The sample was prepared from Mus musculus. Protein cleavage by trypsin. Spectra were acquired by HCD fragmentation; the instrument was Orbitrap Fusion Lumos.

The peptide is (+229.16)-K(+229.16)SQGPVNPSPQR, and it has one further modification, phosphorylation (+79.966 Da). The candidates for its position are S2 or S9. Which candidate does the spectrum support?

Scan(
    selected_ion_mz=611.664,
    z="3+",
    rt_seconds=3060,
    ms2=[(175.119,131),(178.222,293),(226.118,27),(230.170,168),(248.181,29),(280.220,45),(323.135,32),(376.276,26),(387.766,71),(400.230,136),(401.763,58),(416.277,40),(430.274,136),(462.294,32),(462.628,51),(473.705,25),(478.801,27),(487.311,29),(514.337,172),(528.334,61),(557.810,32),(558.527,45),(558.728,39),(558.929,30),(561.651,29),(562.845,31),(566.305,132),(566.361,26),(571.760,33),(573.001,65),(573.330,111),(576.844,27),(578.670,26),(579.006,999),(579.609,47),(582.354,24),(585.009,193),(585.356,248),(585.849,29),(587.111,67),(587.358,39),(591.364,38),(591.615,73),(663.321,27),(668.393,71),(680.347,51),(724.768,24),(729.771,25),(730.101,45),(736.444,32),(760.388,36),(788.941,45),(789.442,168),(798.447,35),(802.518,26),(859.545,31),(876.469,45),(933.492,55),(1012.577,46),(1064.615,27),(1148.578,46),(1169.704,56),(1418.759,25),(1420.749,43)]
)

Site = S9; peptide = (+229.16)-K(+229.16)SQGPVNPS(+79.97)PQR. A modification at S9 accounts for b4++ at 430.274, b6++ at 528.334 and b7++ at 585.356, whereas one at S2 does not.

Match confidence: firm
Labelled peaks: [(175.119, "y1"), (226.118, "internal PQ"), (230.170, "tag ion"), (400.230, "y3"), (401.763, "b3++"), (430.274, "b4++"), (478.801, "b5++"), (528.334, "b6++"), (566.305, "y5-H3PO4"), (576.844, "b7-NH3++"), (579.006, "parent-H3PO4+++"), (585.356, "b7++"), (668.393, "b9-H3PO4++"), (680.347, "y6-H3PO4"), (802.518, "b3"), (859.545, "b4"), (876.469, "y8-H3PO4"), (933.492, "y9-H3PO4"), (1148.578, "y11-H3PO4"), (1169.704, "b7")]